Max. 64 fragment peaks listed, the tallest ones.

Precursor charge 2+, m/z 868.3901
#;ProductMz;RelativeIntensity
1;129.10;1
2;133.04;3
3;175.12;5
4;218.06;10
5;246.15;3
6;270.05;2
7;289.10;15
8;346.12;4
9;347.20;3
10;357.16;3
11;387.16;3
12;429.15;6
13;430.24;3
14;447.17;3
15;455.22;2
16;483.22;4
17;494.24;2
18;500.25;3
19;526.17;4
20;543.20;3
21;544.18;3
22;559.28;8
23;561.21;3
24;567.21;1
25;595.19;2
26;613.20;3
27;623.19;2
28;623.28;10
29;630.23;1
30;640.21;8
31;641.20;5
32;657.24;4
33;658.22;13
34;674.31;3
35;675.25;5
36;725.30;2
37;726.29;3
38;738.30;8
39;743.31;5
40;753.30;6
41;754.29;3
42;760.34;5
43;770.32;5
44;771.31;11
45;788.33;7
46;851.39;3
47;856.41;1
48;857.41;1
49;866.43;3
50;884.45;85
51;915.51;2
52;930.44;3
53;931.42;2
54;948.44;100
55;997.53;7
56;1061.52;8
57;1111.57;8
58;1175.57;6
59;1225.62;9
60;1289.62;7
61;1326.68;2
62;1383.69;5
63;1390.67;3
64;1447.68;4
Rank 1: C[Carbamidomethyl]GAGTNNIPIDEM[Oxidation]TAR
Confidence: secure
Also possible: none close
Modifications: carbamidomethylation on C1 and oxidation on M13
Molecular formula: C68H114N22O27S2
Monoisotopic mass: 1734.7665 Da
Mass error: -0.5 ppm
Bonds covered: 14 of 15
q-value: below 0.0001
Protein: Phosphoglycerate dehydrogenase (PANT1444_LOCUS9812, A0A7S0ELT1)
Position in protein: 45-60
Measured neutral mass: 1734.766 Da
Annotation:
175.12  y1 +R
246.15  y2 +A
347.20  y3 +T
494.24  y4 +M[Oxidation]
623.28  y5 +E
738.30  y6 +D
851.39  y7 +I
948.44  y8 +P
1061.52  y9 +I
1175.57  y10 +N
1289.62  y11 +N
1390.67  y12 +T
1447.68  y13 +G
218.06  b2 +C[Carbamidomethyl]G
289.10  b3 +A
346.12  b4 +G
447.17  b5 +T
561.21  b6 +N
675.25  b7 +N
788.33  b8 +I
430.24  y4-CH4SO
559.28  y5-CH4SO
674.31  y6-CH4SO
884.45  y8-CH4SO
930.44  y8-H2O
931.42  y8-NH3
997.53  y9-CH4SO
1111.57  y10-CH4SO
1225.62  y11-CH4SO
1383.69  y13-CH4SO
429.15  b5-H2O
543.20  b6-H2O
544.18  b6-NH3
657.24  b7-H2O
658.22  b7-NH3
770.32  b8-H2O
771.31  b8-NH3
133.04  a1
760.34  a8
387.16  int(GTNN)

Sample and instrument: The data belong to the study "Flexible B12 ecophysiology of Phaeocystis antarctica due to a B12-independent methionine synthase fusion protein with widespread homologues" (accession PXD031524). The sample was taken from Phaeocystis antarctica. The protease here was trypsin. MS/MS acquired on Q Exactive.